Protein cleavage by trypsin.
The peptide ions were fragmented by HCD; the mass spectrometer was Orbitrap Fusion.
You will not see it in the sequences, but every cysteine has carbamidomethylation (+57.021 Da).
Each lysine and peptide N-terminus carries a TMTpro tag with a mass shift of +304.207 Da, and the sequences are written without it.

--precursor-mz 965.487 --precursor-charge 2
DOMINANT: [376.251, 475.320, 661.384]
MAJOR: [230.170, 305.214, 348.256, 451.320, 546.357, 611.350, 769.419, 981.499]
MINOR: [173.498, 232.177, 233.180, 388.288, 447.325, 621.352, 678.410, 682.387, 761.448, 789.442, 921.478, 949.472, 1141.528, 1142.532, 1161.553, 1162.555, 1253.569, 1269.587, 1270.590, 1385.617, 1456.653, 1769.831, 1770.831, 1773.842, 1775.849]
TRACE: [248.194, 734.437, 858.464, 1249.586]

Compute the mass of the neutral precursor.
Multiplying (m/z − 1.00728) by 2 gives a neutral mass of 1928.959 Da.

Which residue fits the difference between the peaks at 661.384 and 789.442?
The difference is 128.058, which corresponds to glutamine (Q), residue mass 128.059.

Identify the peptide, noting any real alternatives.
AVADQCPDSACK
Assignment confidence: very strong

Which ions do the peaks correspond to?
whole tag (305.214), a1 (348.256), b1 (376.251), a2 (447.325), y1 (451.320), b2 (475.320), b3 (546.357), y2 (611.350), b4 (661.384), y3 (682.387), a5 (761.448), y4 (769.419), b5 (789.442), a6 (921.478), b6 (949.472), y6 (981.499), y7 (1141.528), y7 iso1 (1142.532), b8 (1161.553), y8 (1269.587)

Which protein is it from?
Catenin alpha-2 (Ctnna2, A0ABK0LFY4), residues 774 to 785.

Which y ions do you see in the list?
y1, y2, y3, y4, y6, y7 and y8.